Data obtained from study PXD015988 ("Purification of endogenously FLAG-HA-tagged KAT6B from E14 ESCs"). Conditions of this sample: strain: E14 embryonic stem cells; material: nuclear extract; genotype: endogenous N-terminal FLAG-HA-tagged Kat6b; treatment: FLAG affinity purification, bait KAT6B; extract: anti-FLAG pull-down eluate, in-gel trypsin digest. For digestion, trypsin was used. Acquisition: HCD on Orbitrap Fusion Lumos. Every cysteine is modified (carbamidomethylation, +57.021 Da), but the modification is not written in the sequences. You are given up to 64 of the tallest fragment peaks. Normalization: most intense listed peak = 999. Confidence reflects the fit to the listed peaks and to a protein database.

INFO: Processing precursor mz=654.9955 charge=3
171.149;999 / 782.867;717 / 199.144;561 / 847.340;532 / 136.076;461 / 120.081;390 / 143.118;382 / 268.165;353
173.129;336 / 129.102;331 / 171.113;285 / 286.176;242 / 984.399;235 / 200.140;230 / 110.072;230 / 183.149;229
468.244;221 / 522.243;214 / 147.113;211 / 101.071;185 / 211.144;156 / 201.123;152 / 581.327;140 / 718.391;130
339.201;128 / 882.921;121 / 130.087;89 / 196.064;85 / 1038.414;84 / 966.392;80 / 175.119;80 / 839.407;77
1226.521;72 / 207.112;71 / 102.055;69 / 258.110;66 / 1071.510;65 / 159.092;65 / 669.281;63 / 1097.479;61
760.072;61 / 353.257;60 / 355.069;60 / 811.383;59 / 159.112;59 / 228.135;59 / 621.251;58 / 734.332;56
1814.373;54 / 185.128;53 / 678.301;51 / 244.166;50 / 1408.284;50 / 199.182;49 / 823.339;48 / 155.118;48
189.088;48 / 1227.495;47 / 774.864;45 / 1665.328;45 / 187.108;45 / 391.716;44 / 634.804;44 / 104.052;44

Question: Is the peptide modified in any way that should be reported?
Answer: No.

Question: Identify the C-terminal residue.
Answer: It is lysine (K).

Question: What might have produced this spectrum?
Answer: VVSLPLQEIHPECGPCK, 99%

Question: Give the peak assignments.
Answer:
101.071	immonium Q
102.055	immonium E
110.072	immonium H
129.102	y(1)-H2O
130.087	y(1)-NH3
147.113	y(1)
159.112	VS-CO internal
171.149	a(2)
173.129	SL-CO internal
183.149	LP-CO internal
187.108	VS internal
199.144	b(2)
201.123	SL internal
211.144	LP internal
258.110	QE internal
268.165	b(3)-H2O
286.176	b(3)
339.201	PLQ internal
468.244	PLQE internal
581.327	PLQEI internal
621.251	y(5)
669.281	y(11)-NH3++
718.391	PLQEIH internal
734.332	y(12)++
782.867	y(13)++
839.407	y(14)++
847.340	y(7)
882.921	y(15)++
966.392	y(8)-H2O
984.399	y(8)
1097.479	y(9)
1226.521	y(10)

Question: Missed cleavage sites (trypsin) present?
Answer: Zero missed sites.

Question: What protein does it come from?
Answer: General transcription factor 3C polypeptide 1 (Gtf3c1, Q8K284), residues 305 to 321.